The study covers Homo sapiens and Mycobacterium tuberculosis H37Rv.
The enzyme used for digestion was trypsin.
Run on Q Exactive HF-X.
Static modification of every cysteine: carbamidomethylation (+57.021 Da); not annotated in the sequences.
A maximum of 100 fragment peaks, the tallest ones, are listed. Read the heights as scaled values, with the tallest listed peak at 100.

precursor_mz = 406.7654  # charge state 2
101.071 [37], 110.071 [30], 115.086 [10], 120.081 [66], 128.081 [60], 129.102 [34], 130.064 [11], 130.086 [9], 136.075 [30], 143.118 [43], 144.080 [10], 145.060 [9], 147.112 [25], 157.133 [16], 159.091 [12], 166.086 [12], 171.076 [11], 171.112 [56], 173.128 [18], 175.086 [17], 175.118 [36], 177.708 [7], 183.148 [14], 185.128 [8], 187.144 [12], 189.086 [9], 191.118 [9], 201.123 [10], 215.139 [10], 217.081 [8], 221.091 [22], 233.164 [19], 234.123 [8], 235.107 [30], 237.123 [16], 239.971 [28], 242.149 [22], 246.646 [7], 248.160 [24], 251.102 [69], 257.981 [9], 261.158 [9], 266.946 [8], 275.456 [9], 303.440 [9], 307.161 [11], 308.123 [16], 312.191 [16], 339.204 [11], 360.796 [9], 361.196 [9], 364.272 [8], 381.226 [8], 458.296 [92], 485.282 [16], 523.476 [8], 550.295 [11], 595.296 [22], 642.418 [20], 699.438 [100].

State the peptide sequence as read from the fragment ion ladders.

For the precursor at m/z 406.7654 in charge state 2+, the neutral mass is 811.516 Da.

For the y series, read from the C-terminus and start from water plus a proton (19.018):
y1 147.112: +128.094 = K
y2 248.160: +101.048 = T
y4 458.296: +210.136 = maybe L/I + P; order not shown
y6 642.418: +184.122 = maybe A + L/I; order not shown
y7 699.438: +57.020 = G
Remaining mass between the last y ion and MH+: 113.09 = L/I

b ladder (N-terminus first), start = proton (1.007):
b2 171.112: +170.105 = maybe A + V, or G + L/I; order not shown
b3 242.149: +71.037 = A

b 242.149 plus y 458.296 differs from the neutral mass plus two protons by 113.09 = L/I

From these steps alone: LGAL{210.136}TK. Mass does not tell L from I, so L stands for either.

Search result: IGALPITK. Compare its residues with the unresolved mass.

Gap 210.136 -> PI (210.137)
Its calculated mass is 811.517 Da, and the precursor gives 811.516.

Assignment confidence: firm
Annotated peaks:
  129.102 y_1-18
  130.086 y_1-17
  143.118 a_2
  147.112 y_1
  171.112 b_2
  242.149 b_3
  248.160 y_2
  312.191 PIT internal
  339.204 GALP internal
  458.296 y_4
  642.418 y_6
  699.438 y_7